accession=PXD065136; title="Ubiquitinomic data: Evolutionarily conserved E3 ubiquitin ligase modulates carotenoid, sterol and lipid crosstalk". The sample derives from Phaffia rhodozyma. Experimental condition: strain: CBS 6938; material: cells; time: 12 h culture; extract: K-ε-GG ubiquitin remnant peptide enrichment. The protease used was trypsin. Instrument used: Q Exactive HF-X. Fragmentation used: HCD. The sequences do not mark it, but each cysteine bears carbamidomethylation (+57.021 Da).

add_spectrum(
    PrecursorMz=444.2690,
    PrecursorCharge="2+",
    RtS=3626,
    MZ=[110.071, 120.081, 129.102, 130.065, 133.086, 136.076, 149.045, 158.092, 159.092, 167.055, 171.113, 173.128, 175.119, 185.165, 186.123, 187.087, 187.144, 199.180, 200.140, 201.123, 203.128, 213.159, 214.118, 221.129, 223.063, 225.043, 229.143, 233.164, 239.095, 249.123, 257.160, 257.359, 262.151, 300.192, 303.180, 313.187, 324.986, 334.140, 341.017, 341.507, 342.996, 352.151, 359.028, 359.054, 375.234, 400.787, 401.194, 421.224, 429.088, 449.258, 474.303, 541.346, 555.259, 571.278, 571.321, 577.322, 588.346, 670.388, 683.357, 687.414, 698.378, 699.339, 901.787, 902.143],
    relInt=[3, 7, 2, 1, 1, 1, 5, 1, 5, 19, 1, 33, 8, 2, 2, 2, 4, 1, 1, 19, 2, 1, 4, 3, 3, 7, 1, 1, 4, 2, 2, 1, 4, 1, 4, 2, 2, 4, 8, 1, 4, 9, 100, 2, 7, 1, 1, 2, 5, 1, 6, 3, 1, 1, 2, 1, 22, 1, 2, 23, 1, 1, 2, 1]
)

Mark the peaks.
158.092: y1-NH3 | 173.128: a2 | 175.119: y1 | 201.123: b2 | 229.143: y4-NH3++ | 262.151: y2 | 300.192: b3 | 313.187: internal VNV | 375.234: y3 | 474.303: y4 | 571.321: y5-NH3 | 588.346: y5 | 670.388: y6-NH3 | 687.414: y6

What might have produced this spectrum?
SLVNVLSR (0.99)

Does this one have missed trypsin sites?
Zero missed sites.

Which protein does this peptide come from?
Phospholipase A2-activating protein (Contains WD40 repeats) (A0A0F7SR46), residues 639 to 646.

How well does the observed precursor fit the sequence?
The error is -0.2 ppm relative to the theoretical m/z of 444.2691.

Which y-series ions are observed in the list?
y1, y2, y3, y4, y5 and y6.